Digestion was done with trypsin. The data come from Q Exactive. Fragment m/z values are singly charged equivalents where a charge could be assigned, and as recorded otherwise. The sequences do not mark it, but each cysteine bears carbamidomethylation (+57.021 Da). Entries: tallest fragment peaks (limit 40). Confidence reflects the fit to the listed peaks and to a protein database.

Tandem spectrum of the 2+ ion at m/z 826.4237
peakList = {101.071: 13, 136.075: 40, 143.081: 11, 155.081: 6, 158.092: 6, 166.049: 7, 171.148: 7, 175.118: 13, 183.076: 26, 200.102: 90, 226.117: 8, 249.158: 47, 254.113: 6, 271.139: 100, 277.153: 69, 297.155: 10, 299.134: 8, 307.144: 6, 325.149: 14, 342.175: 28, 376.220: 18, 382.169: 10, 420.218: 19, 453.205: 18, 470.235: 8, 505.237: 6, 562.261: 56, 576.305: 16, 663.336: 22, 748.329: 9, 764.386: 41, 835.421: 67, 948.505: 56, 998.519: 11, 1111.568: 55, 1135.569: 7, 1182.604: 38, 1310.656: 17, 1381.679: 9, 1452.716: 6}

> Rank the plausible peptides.
AQAAQAYLATSGVSASR (prob. 99%)

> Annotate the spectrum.
- Q immonium, 101.071
- Y immonium, 136.075
- int(AA), 143.081
- y1-NH3, 158.092
- y1, 175.118
- b2-NH3, 183.076
- b2, 200.102
- int(YL-CO), 249.158
- b3-NH3, 254.113
- b3, 271.139
- int(YL), 277.153
- b4-NH3, 325.149
- b4, 342.175
- y4, 420.218
- b5-NH3, 453.205
- b5, 470.235
- y6, 576.305
- y7, 663.336
- y8, 764.386
- y9, 835.421
- y10, 948.505
- y11, 1111.568
- y12, 1182.604
- y13, 1310.656